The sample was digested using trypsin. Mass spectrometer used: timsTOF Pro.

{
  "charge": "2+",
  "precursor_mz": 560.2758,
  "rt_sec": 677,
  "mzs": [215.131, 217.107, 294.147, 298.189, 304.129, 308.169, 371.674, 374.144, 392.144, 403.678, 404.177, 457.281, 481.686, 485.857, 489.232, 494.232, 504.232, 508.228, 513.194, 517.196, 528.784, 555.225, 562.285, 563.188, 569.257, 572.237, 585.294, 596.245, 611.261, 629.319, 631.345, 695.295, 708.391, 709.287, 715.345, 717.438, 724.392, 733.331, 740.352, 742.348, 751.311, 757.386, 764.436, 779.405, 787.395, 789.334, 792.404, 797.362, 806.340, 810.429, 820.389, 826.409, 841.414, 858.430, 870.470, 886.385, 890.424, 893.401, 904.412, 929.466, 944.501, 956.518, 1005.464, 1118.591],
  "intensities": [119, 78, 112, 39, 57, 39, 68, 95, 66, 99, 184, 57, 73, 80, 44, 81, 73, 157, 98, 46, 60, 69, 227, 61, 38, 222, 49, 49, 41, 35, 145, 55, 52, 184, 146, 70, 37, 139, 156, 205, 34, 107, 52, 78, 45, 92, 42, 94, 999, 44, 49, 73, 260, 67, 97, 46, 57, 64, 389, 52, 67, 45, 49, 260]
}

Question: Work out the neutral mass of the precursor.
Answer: 1118.537 Da [(m/z − 1.00728) × 2].

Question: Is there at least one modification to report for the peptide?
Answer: Yes, this peptide has oxidation on M8.

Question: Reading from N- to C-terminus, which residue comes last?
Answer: Lysine, symbol K.

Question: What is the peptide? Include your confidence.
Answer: LTVPHYDM(ox)K
P(correct): 0.90

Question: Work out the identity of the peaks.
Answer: y2 (294.147); y4 (572.237); y5 (709.287); y6 (806.340); y6++ (403.678); b7 (826.409); y3-NH3 (392.144); y6-CH4SO (742.348); y7-CH4SO (841.414); internal-HYDM(ox) (563.188)

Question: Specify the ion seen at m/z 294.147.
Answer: The ion y2 gives the peak at m/z 294.147; it corresponds to the last 2 residues (MK), charge 1+.

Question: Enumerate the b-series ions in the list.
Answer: b7.

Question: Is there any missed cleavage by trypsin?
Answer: Missed cleavages: none.

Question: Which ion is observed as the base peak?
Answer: The peak at m/z 806.340 belongs to y6, i.e. the last 6 residues (PHYDMK), charge 1+.